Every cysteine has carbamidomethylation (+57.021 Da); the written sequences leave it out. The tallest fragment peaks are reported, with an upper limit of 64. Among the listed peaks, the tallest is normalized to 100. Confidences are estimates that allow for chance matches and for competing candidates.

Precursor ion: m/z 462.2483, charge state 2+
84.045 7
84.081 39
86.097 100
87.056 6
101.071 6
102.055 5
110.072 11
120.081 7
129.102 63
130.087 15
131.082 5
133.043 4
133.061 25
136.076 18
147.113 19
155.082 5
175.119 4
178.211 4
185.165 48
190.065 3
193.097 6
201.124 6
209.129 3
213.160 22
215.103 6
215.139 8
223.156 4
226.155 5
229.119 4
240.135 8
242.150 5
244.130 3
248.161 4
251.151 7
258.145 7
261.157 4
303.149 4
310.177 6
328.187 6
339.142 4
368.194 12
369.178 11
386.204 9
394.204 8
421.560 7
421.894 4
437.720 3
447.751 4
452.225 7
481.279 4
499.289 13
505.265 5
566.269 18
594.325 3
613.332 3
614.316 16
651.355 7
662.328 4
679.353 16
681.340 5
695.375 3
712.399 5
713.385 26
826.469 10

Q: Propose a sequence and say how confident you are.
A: [Acetyl]-NKTIDYK [90%]

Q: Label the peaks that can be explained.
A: 84.081 -> imm. K-NH3, 86.097 -> imm. L/I, 87.056 -> imm. N, 129.102 -> y(1)-H2O, 130.087 -> y(1)-NH3, 136.076 -> imm. Y, 147.113 -> y(1), 310.177 -> y(2), 368.194 -> b(3)-H2O, 369.178 -> b(3)-NH3, 386.204 -> b(3), 481.279 -> b(4)-H2O, 499.289 -> b(4), 614.316 -> b(5)

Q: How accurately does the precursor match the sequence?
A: Calc. m/z 462.2453, error +6.5 ppm.

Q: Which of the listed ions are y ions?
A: y1 and y2.

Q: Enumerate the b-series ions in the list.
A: b3, b4 and b5.

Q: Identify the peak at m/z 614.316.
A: Identity of m/z 614.316: b(5) - the first 5 residues (NKTID), charge 1+.